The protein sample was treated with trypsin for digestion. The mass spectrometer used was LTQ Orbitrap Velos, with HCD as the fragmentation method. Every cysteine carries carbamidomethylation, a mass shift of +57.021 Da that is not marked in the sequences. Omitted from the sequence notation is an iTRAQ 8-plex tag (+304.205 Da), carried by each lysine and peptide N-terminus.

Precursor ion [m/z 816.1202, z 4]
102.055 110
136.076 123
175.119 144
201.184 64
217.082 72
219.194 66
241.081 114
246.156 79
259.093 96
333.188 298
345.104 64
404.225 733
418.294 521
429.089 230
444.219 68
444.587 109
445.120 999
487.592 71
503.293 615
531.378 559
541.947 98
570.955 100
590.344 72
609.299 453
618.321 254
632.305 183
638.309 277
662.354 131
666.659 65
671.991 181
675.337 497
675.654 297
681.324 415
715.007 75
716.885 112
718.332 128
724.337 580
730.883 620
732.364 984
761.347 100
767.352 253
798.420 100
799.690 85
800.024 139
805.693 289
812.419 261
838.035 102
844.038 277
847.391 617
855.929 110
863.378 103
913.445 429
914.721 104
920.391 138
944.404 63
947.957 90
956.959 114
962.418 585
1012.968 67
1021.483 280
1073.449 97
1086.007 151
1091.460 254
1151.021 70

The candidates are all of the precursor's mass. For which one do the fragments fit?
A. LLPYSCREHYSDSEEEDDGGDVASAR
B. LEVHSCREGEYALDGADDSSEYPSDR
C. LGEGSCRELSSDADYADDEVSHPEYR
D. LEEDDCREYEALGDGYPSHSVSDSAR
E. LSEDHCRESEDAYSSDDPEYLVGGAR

Best fit: A

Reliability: 0.99
Ion assignments: y1 at 175.119; y2 at 246.156; y3 at 333.188; y4 at 404.225; y5 at 503.293; y6 at 618.321; y7 at 675.337; y8 at 732.364; y9 at 847.391; y10 at 962.418; y11 at 1091.460; b1 at 418.294; b2 at 531.378; b8(2+) at 662.354; b9(2+) at 730.883; b9(3+) at 487.592; b10(2+) at 812.419; b10(3+) at 541.947; b11(2+) at 855.929; b11(3+) at 570.955; b12(2+) at 913.445; b12(3+) at 609.299; b13(2+) at 956.959; b13(3+) at 638.309; b14(2+) at 1021.483; b14(3+) at 681.324; b15(2+) at 1086.007; b15(3+) at 724.337; b16(3+) at 767.352; b17(3+) at 805.693; b18(3+) at 844.038; b21(3+) at 920.391; y10-18 at 944.404; y11-18 at 1073.449; b13-18(2+) at 947.957; b14-17(2+) at 1012.968; SE internal at 217.082; EE-18 internal at 241.081; EE internal at 259.093; DDGG internal at 345.104; Imm-E at 102.055; Imm-Y at 136.076